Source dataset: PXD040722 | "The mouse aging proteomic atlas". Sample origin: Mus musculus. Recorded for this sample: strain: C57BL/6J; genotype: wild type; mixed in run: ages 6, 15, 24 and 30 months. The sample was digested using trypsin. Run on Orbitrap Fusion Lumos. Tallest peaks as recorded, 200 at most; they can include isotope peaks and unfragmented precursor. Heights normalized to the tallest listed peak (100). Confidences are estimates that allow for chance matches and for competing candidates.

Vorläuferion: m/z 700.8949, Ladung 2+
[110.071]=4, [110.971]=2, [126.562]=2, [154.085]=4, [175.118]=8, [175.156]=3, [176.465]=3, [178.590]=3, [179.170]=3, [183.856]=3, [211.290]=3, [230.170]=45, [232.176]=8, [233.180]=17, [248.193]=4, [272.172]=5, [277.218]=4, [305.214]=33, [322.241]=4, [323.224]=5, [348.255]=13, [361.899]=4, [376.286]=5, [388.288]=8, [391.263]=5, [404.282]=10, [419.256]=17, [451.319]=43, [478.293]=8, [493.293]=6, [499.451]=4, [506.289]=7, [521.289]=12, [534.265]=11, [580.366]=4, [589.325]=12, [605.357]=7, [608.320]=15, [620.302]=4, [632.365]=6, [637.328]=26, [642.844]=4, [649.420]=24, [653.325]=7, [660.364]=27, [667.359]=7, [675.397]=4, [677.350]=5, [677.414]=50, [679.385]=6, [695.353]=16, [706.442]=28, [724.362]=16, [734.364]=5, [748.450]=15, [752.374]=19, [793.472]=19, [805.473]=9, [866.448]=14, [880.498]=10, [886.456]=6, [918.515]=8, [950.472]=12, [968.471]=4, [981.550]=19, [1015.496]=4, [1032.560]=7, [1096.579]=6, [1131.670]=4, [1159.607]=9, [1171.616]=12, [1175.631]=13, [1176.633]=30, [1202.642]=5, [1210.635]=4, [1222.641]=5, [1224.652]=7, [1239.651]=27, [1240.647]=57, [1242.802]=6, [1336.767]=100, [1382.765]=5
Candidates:
1. (+304.21)-DTSSGPTK(+304.21) [high]
Modifications: a TMTpro tag on the N-terminus and a TMTpro tag on K8
Calculated mass: 1399.7804 Da
Backbone bonds with an ion: 6 of 7
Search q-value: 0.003
Protein match: Pericentrin (Pcnt, P48725)
Position in protein: 2818-2825
Residues whose order the peaks leave open: P6-T7
Peak identities: 305.214 = intact tag, 451.319 = y1, 493.293 = a2, 521.289 = b2, 608.320 = b3, 649.420 = y3, 667.359 = a4, 695.353 = b4, 706.442 = y4, 734.364 = b5-H2O, 752.374 = b5, 793.472 = y5, 880.498 = y6, 950.472 = b7, 981.550 = y7